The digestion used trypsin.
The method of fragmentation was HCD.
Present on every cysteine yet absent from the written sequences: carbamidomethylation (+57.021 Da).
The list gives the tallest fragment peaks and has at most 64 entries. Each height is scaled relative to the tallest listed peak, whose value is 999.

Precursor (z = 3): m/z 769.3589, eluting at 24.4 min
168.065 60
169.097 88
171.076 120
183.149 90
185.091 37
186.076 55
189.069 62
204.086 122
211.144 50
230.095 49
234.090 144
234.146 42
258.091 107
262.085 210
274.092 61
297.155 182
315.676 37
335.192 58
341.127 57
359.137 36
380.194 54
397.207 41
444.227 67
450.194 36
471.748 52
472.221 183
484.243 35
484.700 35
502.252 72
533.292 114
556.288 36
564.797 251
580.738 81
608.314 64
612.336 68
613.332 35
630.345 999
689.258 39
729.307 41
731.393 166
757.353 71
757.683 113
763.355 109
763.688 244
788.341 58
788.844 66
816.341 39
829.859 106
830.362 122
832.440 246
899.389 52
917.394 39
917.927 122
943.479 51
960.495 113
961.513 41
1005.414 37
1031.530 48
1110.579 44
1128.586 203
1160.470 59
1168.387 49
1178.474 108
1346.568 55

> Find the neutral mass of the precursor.
A neutral mass of 2305.055 Da follows from (m/z − 1.00728) × 3.

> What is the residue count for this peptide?
A total of 22 residues.

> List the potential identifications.
CTPLPCSTSSSPAQTTPPTTSK
Confidence: near certain

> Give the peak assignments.
int(PA) 169.097, int(PL-CO) 183.149, int(SP) 185.091, int(PL) 211.144, int(PC-CO) 230.095, a2 234.090, y2 234.146, int(PC) 258.091, b2 262.085, int(PAQ) 297.155, y6^2+ 315.676, y3 335.192, b3-H2O 341.127, b3 359.137, int(TTPP) 397.207, a4 444.227, y9-H2O^2+ 471.748, b4 472.221, int(PPTTS) 484.243, y5 533.292, y11-NH3^2+ 556.288, y11^2+ 564.797, y12^2+ 608.314, y6-H2O 612.336, y6 630.345, b6 729.307, y7 731.393, precursor-H2O^3+ 763.355, precursor-NH3^3+ 763.688, a7 788.341, b7 816.341, y8 832.440, y18^2+ 917.927, y9-NH3 943.479, y9 960.495, y10 1031.530, y11-H2O 1110.579, y11 1128.586, b11-H2O 1160.470, b11 1178.474, b13 1346.568